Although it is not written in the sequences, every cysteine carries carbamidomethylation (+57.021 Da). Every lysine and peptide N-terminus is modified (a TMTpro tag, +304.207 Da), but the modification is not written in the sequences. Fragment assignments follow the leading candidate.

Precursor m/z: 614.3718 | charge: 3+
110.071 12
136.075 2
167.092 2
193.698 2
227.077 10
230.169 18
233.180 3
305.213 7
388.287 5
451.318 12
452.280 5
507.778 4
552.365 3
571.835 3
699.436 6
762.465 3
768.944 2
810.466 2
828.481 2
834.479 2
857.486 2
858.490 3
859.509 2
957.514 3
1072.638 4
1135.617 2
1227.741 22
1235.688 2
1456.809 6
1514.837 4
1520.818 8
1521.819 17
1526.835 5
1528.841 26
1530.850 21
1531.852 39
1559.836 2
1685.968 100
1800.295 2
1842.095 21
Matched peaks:
451.318: y1 +K
552.365: y2 +T
699.436: y3 +F
828.481: y4 +E
957.514: y5 +E
452.280: b1 +F
571.835: b4++ +KEE
810.466: y4-H2O
305.213: tag ion
Leading candidate: FKEEFTK
Confidence in the match: 90%
Modified residues: only the fixed ones; Intensity explained: 11%; Bond coverage: 6 of 6; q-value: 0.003; Observed mass: 1840.094 Da

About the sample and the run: Peptides were produced with trypsin as the protease. Instrument = Orbitrap Exploris 480. Charge deconvolution was applied to those fragments whose charge was readable.